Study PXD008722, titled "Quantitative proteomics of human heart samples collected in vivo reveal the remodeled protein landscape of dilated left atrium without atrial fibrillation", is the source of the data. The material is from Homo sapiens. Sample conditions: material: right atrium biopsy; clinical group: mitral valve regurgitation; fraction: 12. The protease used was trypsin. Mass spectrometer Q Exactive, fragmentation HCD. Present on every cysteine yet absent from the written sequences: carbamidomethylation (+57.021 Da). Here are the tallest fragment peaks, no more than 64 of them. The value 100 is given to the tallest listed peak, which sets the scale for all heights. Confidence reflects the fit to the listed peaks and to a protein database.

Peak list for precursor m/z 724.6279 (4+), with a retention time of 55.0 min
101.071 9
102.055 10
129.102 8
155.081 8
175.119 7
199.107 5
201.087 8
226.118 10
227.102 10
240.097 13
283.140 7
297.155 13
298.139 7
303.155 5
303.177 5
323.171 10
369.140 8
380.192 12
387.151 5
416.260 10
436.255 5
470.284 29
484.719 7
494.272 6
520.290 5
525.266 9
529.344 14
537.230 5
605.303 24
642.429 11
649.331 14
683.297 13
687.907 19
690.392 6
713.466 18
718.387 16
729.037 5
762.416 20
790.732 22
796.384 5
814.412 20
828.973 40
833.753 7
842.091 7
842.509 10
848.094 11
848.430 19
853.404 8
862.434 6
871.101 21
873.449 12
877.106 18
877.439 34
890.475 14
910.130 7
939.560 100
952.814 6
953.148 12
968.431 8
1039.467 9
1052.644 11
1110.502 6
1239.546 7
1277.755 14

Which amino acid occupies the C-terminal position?
R = arginine.

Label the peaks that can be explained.
175.119 y1, 303.177 y2, 416.260 y3, 529.344 y4, 642.429 y5, 713.466 y6, 842.509 y7, 939.560 y8, 470.284 y8++, 1052.644 y9, 1277.755 y11, 687.907 y12++, 828.973 y16++, 387.151 b3, 683.297 b6, 796.384 b7, 968.431 b9, 1039.467 b10, 1110.502 b11, 1239.546 b12, 240.097 b2-H2O, 369.140 b3-H2O, 537.230 b5-H2O, 102.055 a1, 155.081 int. PG, 199.107 int. EP-CO, 201.087 int. AE, 226.118 int. PQ, 227.102 int. EP, 283.140 int. PGAG, 297.155 int. PAQ, 298.139 int. EPA, 323.171 int. PPQ, 380.192 int. GPPQ, 436.255 int. PPQL, 525.266 int. PAQLN[+0.9840], 101.071 immonium Q

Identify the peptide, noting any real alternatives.
EQEPAQLN[+0.9840]GAAEPGAGPPQLPEALLLQR
Certainty: probable, 95%